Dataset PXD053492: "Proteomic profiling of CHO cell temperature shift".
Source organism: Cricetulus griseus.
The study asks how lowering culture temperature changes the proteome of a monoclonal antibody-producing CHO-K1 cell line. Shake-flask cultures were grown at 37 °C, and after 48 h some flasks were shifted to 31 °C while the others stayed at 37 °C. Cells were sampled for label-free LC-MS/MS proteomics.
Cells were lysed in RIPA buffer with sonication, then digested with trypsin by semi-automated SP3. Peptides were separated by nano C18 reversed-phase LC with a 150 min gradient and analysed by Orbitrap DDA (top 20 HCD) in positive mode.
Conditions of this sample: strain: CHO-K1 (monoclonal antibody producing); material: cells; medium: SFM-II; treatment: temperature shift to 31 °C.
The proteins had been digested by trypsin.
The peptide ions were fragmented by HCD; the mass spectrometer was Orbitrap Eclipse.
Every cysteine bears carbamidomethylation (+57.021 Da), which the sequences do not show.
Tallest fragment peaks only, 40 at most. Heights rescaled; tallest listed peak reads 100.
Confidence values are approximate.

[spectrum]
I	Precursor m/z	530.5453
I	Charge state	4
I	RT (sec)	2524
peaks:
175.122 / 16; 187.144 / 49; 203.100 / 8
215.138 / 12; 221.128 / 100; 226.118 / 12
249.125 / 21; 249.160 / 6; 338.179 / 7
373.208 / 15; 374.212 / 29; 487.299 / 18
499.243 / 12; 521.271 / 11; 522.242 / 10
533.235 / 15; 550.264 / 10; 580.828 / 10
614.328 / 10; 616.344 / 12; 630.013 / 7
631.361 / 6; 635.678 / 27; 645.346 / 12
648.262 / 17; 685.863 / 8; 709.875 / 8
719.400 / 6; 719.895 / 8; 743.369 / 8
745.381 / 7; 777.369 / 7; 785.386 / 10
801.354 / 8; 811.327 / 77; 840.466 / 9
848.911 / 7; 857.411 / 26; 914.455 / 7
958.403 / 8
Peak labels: y1 at 175.12; a2 at 187.14; b2 at 215.14; y3 at 374.21; y4 at 487.30; y5 at 616.34; y16+++ at 635.68; y12++ at 719.40; y12++ 13C at 719.90; y6 at 745.38; y14++ at 840.47
Top candidate: TLPQNKPRPLTQEEIAQR
P(correct): 90%
Molecular formula: C91H155N29O29
Monoisotopic mass: 2118.1546 Da
Share of listed intensity explained: 29%
Bond coverage: 8 of 17
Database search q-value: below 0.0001
Measured neutral mass: 2118.152 Da
Looks chimeric with: TFYDCPEK/2 at m/z 530.22, with b2 at 249.13; y3 at 373.21; y4 at 533.24; y5 at 648.26; y6 at 811.33; y7 at 958.40